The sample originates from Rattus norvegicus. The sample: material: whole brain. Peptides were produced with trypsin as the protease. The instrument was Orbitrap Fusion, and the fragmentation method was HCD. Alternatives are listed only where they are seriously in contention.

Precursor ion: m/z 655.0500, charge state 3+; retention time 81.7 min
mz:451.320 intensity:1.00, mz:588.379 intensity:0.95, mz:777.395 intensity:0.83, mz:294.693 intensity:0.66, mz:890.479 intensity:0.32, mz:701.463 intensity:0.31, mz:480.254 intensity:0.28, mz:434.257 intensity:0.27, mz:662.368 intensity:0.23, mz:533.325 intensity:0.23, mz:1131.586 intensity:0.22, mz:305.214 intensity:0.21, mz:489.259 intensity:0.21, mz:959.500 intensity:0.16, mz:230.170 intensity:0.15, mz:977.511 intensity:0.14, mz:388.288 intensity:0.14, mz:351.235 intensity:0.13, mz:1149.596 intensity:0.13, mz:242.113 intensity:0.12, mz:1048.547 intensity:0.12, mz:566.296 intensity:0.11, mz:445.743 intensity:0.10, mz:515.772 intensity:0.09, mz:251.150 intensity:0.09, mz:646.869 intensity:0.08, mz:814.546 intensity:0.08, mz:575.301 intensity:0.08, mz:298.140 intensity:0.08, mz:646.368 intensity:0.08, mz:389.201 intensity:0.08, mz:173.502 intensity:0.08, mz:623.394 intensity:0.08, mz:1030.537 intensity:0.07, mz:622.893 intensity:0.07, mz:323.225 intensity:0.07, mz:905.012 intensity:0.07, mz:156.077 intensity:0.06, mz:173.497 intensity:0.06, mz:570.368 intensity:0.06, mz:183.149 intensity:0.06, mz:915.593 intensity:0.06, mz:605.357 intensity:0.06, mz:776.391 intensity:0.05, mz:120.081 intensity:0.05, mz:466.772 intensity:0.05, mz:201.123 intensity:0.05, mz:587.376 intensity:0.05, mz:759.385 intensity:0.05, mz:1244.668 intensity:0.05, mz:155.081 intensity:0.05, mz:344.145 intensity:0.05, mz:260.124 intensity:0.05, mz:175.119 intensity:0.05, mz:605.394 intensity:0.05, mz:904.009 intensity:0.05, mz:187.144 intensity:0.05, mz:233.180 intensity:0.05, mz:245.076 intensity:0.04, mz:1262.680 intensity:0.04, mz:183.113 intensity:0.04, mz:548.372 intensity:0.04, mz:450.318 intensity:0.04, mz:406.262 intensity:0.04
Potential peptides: {"(+304.21)-EVEDLSATLLHK(+304.21)": "high"}
Elemental formula: C75[13C]14H149N17[15N]4O27
Precursor error: -0.1 ppm
Order not fixed by the main ion series: none
Assigned peaks: 183.11 [internal-LS-H2O] | 201.12 [internal-LS] | 242.11 [internal-SAT-H2O] | 245.08 [internal-ED] | 251.15 [internal-LH] | 260.12 [internal-SAT] | 294.69 [y2++] | 305.21 [cleaved tag] | 344.15 [internal-VED] | 351.24 [y3++] | 406.26 [a1+] | 434.26 [b1+] | 451.32 [y1+] | 533.33 [b2+] | 570.37 [y2-H2O+] | 588.38 [y2+] | 662.37 [b3+] | 701.46 [y3+] | 759.39 [b4-H2O+] | 777.40 [b4+] | 814.55 [y4+] | 890.48 [b5+] | 915.59 [y5+] | 959.50 [b6-H2O+] | 977.51 [b6+] | 1030.54 [b7-H2O+] | 1048.55 [b7+] | 1131.59 [b8-H2O+] | 1149.60 [b8+] | 1244.67 [b9-H2O+] | 1262.68 [b9+]